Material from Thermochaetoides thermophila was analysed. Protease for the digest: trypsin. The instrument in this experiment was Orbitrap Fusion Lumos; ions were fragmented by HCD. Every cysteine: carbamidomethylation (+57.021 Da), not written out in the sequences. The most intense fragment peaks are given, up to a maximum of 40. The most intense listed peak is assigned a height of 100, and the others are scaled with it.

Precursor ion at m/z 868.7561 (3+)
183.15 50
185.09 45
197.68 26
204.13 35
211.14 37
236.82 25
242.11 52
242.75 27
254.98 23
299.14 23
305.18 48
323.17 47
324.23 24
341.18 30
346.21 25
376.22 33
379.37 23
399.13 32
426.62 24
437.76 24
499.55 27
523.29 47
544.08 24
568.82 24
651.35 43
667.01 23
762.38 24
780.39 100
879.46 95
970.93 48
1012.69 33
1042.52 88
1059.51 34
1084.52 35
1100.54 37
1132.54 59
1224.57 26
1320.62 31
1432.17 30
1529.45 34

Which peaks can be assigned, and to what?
{"183.15": "PL-CO internal", "185.09": "PS internal", "204.13": "y(2)", "211.14": "PL internal", "242.11": "GPS internal", "305.18": "y(3)", "323.17": "b(4)-H2O", "324.23": "PLL internal", "341.18": "b(4)", "376.22": "y(4)", "523.29": "y(5)", "651.35": "y(6)", "762.38": "y(7)-H2O", "780.39": "y(7)", "879.46": "y(8)", "970.93": "y(16)^2", "1042.52": "y(9)", "1100.54": "y(19)-CH4SO^2", "1132.54": "y(19)^2", "1224.57": "y(21)^2", "1320.62": "y(11)"}

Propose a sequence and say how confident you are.
VGPSPLLSKEEM[+15.9949]DYYVEQFATGK
Confidence: confident, 99%